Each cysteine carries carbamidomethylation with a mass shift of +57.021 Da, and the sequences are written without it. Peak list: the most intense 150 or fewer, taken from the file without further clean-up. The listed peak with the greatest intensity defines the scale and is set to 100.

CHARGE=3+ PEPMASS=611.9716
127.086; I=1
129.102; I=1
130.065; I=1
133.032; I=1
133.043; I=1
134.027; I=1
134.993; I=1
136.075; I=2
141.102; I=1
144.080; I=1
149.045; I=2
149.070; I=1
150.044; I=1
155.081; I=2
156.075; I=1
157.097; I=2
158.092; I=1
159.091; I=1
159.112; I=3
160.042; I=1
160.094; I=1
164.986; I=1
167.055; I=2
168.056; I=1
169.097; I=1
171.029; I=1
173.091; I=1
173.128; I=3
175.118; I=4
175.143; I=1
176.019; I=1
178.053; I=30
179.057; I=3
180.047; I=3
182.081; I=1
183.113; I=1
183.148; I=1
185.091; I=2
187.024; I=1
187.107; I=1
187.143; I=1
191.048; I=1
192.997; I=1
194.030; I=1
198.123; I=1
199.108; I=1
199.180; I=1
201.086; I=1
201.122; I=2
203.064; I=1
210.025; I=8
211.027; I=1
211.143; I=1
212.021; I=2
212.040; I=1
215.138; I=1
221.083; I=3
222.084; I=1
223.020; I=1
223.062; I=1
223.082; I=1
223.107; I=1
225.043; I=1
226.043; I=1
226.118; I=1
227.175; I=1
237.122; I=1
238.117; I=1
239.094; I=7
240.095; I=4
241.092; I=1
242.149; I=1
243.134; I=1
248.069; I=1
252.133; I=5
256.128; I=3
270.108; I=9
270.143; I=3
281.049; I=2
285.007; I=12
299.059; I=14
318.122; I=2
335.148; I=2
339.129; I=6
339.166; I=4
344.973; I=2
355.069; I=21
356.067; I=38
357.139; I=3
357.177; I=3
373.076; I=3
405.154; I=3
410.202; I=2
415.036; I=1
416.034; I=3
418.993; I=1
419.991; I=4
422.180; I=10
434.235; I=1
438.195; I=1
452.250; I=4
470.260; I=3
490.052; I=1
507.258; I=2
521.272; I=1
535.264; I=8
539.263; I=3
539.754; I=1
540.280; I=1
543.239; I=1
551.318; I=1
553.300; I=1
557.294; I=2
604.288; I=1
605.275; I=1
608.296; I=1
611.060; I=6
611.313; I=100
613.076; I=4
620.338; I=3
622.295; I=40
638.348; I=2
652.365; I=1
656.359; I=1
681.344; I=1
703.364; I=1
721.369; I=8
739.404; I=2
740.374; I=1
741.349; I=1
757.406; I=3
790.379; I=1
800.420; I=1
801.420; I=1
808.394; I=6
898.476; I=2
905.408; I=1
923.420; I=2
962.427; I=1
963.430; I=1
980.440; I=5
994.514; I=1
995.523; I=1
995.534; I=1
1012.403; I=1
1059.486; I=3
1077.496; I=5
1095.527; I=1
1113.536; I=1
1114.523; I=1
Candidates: {"SPATLSVTPGDSVSLSCR": "99%"}
Elemental formula: C75H128N22O29S | Calculated monoisotopic mass: 1832.8938 Da | Mass error: -0.5 ppm | Backbone bonds with an ion: 16 of 17 | Measured neutral mass: 1832.893 Da | Order taken from the database: S1-P2
Ion assignments: [(175.12, "y1"), (335.15, "y2"), (422.18, "y3"), (535.26, "y4"), (622.30, "y5"), (721.37, "y6"), (808.39, "y7"), (923.42, "y8"), (980.44, "y9"), (1077.50, "y10"), (185.09, "b2"), (256.13, "b3"), (357.18, "b4"), (470.26, "b5"), (557.29, "b6"), (656.36, "b7"), (757.41, "b8"), (1113.54, "b12"), (158.09, "y1-NH3"), (318.12, "y2-NH3"), (405.15, "y3-NH3"), (604.29, "y5-H2O"), (790.38, "y7-H2O"), (905.41, "y8-H2O"), (962.43, "y9-H2O"), (1059.49, "y10-H2O"), (238.12, "b3-H2O"), (339.17, "b4-H2O"), (452.25, "b5-H2O"), (638.35, "b7-H2O"), (1095.53, "b12-H2O"), (157.10, "a2"), (252.13, "internal PAT-H2O"), (270.11, "internal PGD"), (270.14, "internal PAT"), (357.14, "internal PGDS"), (543.24, "internal PGDSVS"), (133.04, "immonium C(cam)"), (963.43, "y9-H2O 13C")]

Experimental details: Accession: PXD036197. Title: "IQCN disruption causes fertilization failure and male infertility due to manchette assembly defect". The biological source of the sample is Mus musculus. Protease: trypsin. MS instrument: Q Exactive HF. Where isotope peaks gave a fragment's charge, it was converted to its singly charged m/z.